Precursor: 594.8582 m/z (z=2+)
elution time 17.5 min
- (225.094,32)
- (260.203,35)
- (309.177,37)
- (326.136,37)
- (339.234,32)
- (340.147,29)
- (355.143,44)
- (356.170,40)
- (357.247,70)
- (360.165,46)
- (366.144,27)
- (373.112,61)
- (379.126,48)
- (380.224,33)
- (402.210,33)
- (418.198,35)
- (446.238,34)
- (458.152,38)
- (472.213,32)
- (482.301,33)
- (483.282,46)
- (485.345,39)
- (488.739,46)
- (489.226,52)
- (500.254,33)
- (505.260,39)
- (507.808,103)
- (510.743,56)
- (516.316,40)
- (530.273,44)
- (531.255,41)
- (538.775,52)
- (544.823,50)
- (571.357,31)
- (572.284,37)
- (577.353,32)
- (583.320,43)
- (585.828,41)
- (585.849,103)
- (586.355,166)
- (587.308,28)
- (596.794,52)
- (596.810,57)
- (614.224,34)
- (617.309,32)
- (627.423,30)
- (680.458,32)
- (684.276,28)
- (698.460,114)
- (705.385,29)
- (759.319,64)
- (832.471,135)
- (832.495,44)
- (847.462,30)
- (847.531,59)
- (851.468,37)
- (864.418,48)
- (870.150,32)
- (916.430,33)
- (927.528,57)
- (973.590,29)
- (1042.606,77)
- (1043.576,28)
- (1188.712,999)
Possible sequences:
1) KSQFAAAKPLK (confidence 0.99)
Modified residues: none; Molecular formula: C55H93N15O14; Theoretical neutral mass: 1187.7026 Da; Precursor error: -0.7 ppm; Intensity explained: 44%; Backbone bonds with an ion: 6 of 10; Source protein: DUF5655 domain-containing protein (CCNA_02556, A0A0H3CAY4); Protein positions: 126-136; Protein's organism: Caulobacter vibrioides
Peak labels:
- (225.094,32) = none
- (260.203,35) = none
- (309.177,37) = none
- (326.136,37) = none
- (339.234,32) = none
- (340.147,29) = none
- (355.143,44) = none
- (356.170,40) = none
- (357.247,70) = y3+
- (360.165,46) = none
- (366.144,27) = none
- (373.112,61) = none
- (379.126,48) = none
- (380.224,33) = none
- (402.210,33) = none
- (418.198,35) = none
- (446.238,34) = none
- (458.152,38) = none
- (472.213,32) = none
- (482.301,33) = none
- (483.282,46) = none
- (485.345,39) = y4+
- (488.739,46) = none
- (489.226,52) = none
- (500.254,33) = none
- (505.260,39) = none
- (507.808,103) = none
- (510.743,56) = none
- (516.316,40) = none
- (530.273,44) = none
- (531.255,41) = none
- (538.775,52) = none
- (544.823,50) = none
- (571.357,31) = none
- (572.284,37) = none
- (577.353,32) = none
- (583.320,43) = none
- (585.828,41) = none
- (585.849,103) = precursor-H2O++
- (586.355,166) = precursor-NH3++
- (587.308,28) = none
- (596.794,52) = none
- (596.810,57) = none
- (614.224,34) = none
- (617.309,32) = none
- (627.423,30) = y6+
- (680.458,32) = none
- (684.276,28) = none
- (698.460,114) = y7+
- (705.385,29) = none
- (759.319,64) = none
- (832.471,135) = b8+
- (832.495,44) = none
- (847.462,30) = none
- (847.531,59) = none
- (851.468,37) = none
- (864.418,48) = none
- (870.150,32) = none
- (916.430,33) = none
- (927.528,57) = none
- (973.590,29) = y9+
- (1042.606,77) = b10+
- (1043.576,28) = none
- (1188.712,999) = precursor+

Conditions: Sampled organism(s): Caulobacter vibrioides NA1000. Sample conditions: strain: NA1000; material: whole cells. Proteins were digested with trypsin. The spectra were recorded on timsTOF Pro.